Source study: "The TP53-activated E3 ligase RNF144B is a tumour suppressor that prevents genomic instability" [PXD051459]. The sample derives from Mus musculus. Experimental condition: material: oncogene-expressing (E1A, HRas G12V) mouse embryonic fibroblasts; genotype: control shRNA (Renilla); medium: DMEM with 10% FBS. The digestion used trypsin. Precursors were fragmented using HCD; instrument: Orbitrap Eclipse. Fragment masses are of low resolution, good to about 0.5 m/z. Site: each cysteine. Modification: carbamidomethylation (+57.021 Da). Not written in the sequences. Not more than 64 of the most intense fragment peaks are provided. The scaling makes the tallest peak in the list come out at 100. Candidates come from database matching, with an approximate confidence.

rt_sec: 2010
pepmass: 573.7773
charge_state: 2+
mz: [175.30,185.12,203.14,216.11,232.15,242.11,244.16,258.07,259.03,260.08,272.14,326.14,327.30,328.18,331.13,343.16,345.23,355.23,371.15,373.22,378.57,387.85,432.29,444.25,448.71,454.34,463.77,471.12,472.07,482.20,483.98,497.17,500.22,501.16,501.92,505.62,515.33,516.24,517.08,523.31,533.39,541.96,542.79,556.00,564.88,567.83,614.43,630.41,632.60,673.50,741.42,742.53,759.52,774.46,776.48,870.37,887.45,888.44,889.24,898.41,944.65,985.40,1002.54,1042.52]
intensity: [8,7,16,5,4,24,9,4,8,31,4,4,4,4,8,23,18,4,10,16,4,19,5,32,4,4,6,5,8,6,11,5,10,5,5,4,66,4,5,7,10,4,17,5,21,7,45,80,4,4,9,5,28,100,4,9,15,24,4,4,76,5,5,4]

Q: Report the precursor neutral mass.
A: (m/z − 1.00728) × 2 = 1145.540 Da.

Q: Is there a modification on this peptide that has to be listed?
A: No reportable modification.

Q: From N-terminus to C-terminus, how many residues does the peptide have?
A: The peptide is 10 residues long.

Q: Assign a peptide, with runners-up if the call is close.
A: {"SGNEEPCLLK": "99%"}

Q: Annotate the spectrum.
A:
b_3-NH3: 242.11
b_3: 259.03
y_2: 260.08
y_3-H2O: 355.23
b_4-NH3: 371.15
y_3: 373.22
b_5-NH3: 500.22
y_4-H2O: 515.33
b_5: 517.08
y_4: 533.39
prec-H2O^2: 564.88
b_6: 614.43
y_5: 630.41
y_6-H2O: 741.42
y_6: 759.52
b_7: 774.46
b_8-NH3: 870.37
b_8: 887.45
y_7: 888.44
y_7+i: 889.24
y_8: 1002.54
y_9-NH3: 1042.52

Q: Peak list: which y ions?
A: y2, y3, y4, y5, y6, y7 and y8.

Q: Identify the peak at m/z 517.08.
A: m/z 517.08 = b_5; the first 5 residues (SGNEE), charge 1+.

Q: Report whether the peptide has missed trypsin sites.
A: Count: 0.

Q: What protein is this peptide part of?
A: Filamin-C (Flnc, Q8VHX6), residues 1986 to 1995.